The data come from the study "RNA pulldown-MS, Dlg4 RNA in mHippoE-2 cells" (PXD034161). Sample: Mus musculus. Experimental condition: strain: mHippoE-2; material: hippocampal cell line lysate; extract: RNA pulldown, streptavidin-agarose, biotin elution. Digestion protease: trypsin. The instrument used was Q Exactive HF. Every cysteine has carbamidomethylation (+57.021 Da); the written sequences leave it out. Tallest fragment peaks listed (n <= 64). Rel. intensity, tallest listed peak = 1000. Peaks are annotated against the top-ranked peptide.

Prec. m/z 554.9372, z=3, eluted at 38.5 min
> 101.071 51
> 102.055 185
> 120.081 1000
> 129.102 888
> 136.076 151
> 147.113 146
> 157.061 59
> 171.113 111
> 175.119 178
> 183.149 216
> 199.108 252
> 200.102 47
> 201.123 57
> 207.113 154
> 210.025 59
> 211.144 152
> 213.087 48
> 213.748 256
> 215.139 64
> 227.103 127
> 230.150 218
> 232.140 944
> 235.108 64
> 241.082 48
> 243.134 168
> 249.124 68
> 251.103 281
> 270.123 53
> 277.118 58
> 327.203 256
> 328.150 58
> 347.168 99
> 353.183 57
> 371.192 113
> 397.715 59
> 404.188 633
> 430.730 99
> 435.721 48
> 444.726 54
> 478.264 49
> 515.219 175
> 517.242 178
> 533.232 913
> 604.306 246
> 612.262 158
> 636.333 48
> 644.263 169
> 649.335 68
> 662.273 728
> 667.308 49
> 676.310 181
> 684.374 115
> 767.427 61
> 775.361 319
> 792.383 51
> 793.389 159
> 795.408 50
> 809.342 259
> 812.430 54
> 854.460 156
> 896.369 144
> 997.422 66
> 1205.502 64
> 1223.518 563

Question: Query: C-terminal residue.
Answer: Residue: arginine (R).

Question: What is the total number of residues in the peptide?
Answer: 15 residues.

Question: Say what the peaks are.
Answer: {"y1": 175.119, "y2": 232.140, "y3": 347.168, "y4": 404.188, "y5": 533.232, "y6": 662.273, "y7": 809.342, "y8": 896.369, "y9": 997.422, "y11": 1223.518, "y11(2+)": 612.262, "y12(2+)": 676.310, "y14(2+)": 775.361, "y14(3+)": 517.242, "b2": 211.144, "b7": 767.427, "b8": 854.460, "y5-18": 515.219, "y6-18": 644.263, "y11-18": 1205.502, "y12-18(2+)": 667.308, "a2": 183.149, "int(PT-28)": 171.113, "int(PT)": 199.108, "int(SF-28)": 207.113, "int(PE)": 227.103, "int(TK)": 230.150, "int(SF)": 235.108, "int(FE-28)": 249.124, "int(FE)": 277.118, "int(PTK)": 327.203, "int(PET)": 328.150, "immonium E": 102.055, "immonium F": 120.081}

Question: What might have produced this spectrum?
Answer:
- LPTKPETSFEEGDGR (confidence 0.99)